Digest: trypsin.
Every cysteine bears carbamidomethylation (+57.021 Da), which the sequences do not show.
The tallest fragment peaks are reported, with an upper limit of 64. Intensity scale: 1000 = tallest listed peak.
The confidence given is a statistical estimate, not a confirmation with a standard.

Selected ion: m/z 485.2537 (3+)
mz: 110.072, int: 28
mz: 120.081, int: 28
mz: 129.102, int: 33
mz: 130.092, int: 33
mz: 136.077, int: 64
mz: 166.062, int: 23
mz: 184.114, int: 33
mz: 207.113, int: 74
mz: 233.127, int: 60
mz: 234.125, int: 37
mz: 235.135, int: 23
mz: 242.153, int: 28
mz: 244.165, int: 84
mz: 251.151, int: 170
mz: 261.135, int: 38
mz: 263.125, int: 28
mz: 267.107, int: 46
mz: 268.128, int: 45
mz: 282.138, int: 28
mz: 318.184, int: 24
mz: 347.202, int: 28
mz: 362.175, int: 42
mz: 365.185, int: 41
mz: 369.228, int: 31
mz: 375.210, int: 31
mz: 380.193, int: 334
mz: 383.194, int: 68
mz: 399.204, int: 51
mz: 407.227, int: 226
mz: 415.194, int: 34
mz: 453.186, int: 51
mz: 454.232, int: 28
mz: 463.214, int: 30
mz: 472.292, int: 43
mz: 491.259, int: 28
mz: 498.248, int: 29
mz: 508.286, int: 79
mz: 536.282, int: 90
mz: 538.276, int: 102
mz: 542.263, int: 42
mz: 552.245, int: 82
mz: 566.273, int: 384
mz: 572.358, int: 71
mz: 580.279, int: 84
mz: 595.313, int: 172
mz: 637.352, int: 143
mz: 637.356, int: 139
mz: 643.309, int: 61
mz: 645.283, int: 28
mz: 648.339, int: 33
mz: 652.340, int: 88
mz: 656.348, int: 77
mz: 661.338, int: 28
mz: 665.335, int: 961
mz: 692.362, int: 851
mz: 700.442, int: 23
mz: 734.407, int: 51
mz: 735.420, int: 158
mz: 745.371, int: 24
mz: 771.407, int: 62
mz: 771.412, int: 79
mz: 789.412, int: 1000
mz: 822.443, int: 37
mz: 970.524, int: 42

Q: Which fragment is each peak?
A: y3 +PYK = 407.23, y4 +T = 508.29, y5 +S = 595.31, y6 +P = 692.36, y7 +P = 789.41, b2 +IH = 251.15, b3 +E = 380.19, b4 +W = 566.27, b5 +V = 665.34, y1-H2O = 129.10, y4-NH3 = 491.26, y7-H2O = 771.41, a4 = 538.28, internal-HE = 267.11, internal-PPST = 383.19, internal-HEW = 453.19, internal-PPSTPY = 643.31, immonium H = 110.07, immonium Y = 136.08

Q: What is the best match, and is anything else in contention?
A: IHEWVPPSTPYK
Certainty: almost certain, 99%

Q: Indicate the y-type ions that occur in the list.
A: y3, y4, y5, y6 and y7.

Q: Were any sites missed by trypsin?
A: Zero.

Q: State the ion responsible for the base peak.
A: The ion y7 gives the peak at m/z 789.412; it corresponds to the last 7 residues (PPSTPYK), charge 1+.